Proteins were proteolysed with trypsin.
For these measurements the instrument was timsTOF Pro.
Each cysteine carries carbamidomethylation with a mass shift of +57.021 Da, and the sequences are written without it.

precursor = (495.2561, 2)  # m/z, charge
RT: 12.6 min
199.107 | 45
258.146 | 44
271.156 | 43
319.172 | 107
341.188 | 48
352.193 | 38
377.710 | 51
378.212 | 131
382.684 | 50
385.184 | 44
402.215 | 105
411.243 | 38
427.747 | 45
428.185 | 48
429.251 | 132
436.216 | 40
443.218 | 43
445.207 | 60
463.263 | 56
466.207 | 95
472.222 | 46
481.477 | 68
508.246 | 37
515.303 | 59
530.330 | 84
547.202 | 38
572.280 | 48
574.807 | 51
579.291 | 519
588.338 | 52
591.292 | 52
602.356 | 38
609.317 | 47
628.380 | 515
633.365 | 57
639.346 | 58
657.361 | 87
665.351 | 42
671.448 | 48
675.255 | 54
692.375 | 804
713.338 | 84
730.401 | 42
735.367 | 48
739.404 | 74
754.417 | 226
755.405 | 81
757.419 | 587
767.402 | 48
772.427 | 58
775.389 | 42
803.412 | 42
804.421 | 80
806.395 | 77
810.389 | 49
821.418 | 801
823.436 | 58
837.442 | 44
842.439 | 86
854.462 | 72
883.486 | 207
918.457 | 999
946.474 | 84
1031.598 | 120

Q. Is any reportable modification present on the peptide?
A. Yes. What should be reported: oxidation on M6.

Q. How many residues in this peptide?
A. Peptide length = 9 residues.

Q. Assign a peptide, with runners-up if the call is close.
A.
* APEILM[+15.9949]GSR (0.99)

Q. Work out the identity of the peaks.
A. 319.172 is y3, 466.207 is y4, 579.291 is y5, 692.375 is y6, 821.418 is y7, 628.380 is y6-CH4SO, 757.419 is y7-CH4SO, 803.412 is y7-H2O

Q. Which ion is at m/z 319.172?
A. m/z 319.172 is assigned as y3, that is, the last 3 residues (GSR), charge 1+.